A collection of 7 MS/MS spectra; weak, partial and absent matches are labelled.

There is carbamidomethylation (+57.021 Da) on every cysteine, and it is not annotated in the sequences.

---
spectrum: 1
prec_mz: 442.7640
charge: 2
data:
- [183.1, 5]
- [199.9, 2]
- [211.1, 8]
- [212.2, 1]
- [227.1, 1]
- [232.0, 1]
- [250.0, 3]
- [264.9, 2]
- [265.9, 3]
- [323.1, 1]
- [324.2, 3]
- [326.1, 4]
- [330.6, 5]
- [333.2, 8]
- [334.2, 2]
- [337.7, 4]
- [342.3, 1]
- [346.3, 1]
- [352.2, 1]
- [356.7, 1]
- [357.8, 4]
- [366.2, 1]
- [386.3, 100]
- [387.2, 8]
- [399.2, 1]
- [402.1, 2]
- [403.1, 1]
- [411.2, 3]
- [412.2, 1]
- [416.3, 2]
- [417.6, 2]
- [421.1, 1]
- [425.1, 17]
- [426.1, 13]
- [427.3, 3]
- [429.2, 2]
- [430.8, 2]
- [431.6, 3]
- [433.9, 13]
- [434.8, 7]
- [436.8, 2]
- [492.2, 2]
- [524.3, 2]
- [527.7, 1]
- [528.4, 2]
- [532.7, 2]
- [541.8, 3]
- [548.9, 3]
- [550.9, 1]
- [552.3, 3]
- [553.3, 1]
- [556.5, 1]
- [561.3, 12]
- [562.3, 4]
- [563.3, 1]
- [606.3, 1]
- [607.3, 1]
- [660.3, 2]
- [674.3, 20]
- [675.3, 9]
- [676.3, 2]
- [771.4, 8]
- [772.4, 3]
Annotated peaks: 183.1: a2, 211.1: b2, 324.2: b3, 333.2: y3, 337.7: y6^2, 386.3: y7^2, 411.2: a4, 433.9: prec-H2O^2, 552.3: b5, 553.3: b5+i, 561.3: y5, 562.3: y5+i, 674.3: y6, 675.3: y6+i, 771.4: y7, 772.4: y7+i
Sequence: LPLDIGTR
Certainty: moderate, 70%

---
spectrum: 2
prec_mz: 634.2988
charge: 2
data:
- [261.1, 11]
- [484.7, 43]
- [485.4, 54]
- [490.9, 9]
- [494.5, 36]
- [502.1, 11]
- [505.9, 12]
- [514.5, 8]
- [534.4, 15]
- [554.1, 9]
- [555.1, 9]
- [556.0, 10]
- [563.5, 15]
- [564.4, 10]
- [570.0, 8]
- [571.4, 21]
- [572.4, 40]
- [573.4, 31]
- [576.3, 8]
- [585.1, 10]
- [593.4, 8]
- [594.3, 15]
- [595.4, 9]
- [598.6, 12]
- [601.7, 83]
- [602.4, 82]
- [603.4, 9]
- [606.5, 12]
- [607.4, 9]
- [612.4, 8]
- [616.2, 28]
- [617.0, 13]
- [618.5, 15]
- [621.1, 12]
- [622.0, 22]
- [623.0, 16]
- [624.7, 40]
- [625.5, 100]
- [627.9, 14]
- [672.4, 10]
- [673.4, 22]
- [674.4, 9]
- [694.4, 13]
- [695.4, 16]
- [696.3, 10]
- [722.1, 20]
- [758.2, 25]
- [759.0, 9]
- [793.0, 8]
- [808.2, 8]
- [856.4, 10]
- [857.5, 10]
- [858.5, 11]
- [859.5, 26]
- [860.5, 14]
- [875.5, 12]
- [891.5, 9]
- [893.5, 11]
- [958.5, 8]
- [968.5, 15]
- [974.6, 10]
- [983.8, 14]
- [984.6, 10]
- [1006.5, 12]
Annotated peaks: nothing assigned
Sequence: none found

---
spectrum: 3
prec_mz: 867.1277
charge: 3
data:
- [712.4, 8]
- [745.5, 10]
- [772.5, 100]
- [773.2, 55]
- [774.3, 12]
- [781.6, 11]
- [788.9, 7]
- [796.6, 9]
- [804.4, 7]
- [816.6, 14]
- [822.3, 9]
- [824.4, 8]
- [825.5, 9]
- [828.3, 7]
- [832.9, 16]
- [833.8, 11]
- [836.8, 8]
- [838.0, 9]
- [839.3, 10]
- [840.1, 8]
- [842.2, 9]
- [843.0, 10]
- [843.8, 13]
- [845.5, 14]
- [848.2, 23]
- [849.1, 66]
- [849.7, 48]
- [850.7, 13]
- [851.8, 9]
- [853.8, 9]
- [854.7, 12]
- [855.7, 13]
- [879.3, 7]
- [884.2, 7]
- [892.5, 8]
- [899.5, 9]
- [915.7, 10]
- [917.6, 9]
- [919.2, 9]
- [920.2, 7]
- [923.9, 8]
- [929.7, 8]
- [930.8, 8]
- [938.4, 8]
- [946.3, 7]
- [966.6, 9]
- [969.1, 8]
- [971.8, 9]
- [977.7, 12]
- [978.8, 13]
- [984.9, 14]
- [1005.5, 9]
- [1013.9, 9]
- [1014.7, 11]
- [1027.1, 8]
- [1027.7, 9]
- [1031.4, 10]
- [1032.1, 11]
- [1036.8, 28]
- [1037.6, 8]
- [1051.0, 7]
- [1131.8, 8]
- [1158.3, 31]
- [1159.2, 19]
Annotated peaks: nothing assigned
Sequence: unassigned

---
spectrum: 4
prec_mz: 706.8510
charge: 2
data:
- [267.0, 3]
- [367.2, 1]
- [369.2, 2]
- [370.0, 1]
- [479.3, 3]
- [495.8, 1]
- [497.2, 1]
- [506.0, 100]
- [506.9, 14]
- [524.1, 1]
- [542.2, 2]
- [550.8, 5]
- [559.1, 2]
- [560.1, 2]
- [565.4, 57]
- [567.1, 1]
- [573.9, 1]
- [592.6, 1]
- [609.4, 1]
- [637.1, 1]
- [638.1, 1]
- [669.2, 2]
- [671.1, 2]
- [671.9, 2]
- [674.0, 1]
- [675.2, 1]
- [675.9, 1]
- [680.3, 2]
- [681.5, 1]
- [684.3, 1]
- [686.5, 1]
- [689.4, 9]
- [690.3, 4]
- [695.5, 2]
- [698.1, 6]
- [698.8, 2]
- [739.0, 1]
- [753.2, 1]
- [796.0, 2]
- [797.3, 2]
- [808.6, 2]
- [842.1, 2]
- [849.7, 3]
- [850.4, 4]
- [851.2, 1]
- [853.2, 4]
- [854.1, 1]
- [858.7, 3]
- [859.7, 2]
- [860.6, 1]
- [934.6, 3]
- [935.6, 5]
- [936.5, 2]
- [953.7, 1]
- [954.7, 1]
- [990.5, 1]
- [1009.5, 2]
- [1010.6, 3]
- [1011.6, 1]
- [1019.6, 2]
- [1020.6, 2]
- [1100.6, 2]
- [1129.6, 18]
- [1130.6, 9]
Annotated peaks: nothing assigned
Sequence: none found

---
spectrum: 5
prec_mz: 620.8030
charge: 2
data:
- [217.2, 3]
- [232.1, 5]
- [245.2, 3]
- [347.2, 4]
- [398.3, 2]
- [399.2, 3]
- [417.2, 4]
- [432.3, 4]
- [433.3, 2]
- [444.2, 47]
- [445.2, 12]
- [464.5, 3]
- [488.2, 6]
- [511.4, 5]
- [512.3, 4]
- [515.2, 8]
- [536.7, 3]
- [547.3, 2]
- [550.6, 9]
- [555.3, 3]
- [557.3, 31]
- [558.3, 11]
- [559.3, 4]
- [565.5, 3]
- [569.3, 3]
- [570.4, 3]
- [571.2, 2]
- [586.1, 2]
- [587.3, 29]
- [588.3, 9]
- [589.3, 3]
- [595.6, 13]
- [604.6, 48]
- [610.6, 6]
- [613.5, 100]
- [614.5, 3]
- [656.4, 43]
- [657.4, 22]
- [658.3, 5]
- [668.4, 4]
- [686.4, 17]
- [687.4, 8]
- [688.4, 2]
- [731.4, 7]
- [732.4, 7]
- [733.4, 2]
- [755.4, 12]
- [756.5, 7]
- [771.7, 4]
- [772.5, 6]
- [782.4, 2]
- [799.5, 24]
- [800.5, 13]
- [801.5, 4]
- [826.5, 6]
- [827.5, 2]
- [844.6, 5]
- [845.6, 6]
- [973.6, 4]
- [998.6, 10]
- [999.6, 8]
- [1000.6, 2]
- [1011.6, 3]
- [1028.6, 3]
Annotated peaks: nothing assigned
Sequence: none found

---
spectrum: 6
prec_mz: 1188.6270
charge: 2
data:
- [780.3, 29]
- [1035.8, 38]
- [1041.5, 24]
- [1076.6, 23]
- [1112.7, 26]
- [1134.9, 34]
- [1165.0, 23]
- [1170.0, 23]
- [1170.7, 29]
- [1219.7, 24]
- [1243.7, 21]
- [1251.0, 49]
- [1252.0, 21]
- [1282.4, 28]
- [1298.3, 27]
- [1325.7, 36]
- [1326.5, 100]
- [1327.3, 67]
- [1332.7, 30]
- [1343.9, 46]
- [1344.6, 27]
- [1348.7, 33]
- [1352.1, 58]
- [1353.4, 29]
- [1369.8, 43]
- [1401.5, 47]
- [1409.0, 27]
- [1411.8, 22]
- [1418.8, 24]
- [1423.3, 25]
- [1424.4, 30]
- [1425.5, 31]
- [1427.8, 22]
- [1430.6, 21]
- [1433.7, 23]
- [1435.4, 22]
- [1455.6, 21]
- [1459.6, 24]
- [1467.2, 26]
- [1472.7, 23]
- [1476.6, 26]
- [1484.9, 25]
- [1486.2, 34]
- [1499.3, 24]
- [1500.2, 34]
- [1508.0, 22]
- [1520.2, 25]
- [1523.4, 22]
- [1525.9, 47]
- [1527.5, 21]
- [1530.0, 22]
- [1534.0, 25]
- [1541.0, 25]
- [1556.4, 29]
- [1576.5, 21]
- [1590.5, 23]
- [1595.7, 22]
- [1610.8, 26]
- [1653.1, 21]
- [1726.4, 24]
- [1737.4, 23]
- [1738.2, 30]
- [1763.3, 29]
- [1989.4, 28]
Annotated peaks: nothing assigned
Sequence: no reliable match

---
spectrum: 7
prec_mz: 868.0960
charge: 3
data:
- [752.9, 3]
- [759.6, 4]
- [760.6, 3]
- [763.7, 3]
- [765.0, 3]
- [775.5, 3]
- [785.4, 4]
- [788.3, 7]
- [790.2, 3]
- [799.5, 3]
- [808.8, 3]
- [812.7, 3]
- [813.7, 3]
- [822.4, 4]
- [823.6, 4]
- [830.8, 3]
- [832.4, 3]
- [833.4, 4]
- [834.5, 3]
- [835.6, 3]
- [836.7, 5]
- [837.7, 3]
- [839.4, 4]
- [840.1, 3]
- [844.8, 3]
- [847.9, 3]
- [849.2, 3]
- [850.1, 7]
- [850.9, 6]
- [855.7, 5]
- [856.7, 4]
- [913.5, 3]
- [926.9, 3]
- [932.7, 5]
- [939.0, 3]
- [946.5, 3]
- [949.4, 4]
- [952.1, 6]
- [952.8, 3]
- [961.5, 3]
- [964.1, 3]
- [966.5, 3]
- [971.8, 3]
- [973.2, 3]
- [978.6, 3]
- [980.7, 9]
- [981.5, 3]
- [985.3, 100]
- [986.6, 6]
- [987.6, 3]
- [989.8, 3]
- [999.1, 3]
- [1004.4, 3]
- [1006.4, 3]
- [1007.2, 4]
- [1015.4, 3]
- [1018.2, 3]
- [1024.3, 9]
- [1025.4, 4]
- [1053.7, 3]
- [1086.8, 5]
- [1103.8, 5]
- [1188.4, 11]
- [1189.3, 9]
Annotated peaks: nothing assigned
Sequence: unknown

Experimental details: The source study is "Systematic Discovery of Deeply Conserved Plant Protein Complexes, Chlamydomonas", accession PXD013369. The sample derives from Chlamydomonas reinhardtii. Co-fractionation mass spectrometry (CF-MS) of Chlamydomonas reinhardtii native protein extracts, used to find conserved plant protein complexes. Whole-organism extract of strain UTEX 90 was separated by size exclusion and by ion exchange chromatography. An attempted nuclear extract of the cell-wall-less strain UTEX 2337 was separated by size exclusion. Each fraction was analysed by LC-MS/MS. The proteins were cleaved with trypsin. Fragment m/z values are accurate only to about 0.5.